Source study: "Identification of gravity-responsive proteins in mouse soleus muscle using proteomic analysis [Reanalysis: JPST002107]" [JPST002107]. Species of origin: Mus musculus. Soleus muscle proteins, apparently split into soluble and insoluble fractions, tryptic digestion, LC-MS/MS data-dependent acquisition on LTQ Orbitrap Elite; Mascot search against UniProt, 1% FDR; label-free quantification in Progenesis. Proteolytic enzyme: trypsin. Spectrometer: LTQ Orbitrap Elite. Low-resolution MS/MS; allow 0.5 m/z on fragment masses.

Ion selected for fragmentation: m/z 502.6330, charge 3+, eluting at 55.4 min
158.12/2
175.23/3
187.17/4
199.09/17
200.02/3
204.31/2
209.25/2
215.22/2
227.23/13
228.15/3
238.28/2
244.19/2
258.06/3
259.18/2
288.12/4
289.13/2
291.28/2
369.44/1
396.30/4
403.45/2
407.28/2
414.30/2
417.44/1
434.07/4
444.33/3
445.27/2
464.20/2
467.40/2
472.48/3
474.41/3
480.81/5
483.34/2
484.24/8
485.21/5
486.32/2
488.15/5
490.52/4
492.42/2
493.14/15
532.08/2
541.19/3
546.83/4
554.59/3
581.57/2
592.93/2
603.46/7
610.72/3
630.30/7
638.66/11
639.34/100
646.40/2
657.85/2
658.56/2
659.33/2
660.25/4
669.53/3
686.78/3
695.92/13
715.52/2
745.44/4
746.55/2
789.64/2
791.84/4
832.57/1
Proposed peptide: DK[Carbamidomethyl]LLSTPLHVAVR
Assignment confidence: uncertain
Next best: [Carbamidomethyl]-DKLLSTPLHVAVR (outside chance); D[Carbamidomethyl]KLLSTPLHVAVR (outside chance)
These differ only in where the modification sits.
Observed mass: 1504.877 Da
Annotated peaks under the best match: y1 at 175.23, y4 at 444.33, y9(2+) at 490.52, y10(2+) at 546.83, y11(2+) at 603.46, y12(2+) at 695.92